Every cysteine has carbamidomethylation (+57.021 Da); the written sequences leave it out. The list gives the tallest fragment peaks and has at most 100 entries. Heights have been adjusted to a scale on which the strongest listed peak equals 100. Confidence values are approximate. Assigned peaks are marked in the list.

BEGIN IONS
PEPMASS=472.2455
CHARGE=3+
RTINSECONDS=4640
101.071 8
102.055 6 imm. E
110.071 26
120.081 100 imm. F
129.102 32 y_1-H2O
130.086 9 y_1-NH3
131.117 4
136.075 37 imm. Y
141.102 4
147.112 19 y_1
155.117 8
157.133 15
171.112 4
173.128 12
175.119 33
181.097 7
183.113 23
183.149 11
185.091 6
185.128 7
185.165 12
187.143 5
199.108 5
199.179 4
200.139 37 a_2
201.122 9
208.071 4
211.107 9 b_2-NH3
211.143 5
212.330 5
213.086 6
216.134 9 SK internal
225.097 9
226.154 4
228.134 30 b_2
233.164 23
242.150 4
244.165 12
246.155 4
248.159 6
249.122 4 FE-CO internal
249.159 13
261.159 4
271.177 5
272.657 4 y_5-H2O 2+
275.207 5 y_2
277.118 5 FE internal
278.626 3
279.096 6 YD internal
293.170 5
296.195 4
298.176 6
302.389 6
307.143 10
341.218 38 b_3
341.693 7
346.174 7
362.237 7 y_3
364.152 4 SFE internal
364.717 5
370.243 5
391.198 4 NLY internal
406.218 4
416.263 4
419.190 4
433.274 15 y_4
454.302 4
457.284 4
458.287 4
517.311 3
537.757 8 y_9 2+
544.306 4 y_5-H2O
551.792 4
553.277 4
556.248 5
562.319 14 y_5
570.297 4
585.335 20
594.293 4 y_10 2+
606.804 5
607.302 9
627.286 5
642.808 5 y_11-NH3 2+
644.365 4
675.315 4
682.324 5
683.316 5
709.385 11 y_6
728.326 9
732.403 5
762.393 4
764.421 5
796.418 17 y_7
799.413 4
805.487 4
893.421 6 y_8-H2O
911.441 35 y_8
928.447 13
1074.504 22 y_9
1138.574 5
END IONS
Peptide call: INLYDSFEASKK - near certain
Modified residues: none
Chemical formula: C64H99N15O21
Explained intensity: 50%
Cleavages seen: 10 of 11
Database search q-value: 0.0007
Observed mass: 1413.715 Da
Residues whose order the peaks leave open: I1-N2
Probable co-eluting peptide: VISHPTLPISITAHEDR, charge 4, m/z 472.26; its peaks: y_1 175.119, y_3 419.190, y_4 556.248, y_5 627.286, y_6 728.326, y_8 928.447, y_10 1138.574

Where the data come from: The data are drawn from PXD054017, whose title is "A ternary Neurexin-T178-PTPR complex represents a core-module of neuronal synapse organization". Species listed for the study: Mus musculus and Rattus norvegicus. Proteolysis: trypsin. The spectra were recorded with HCD fragmentation.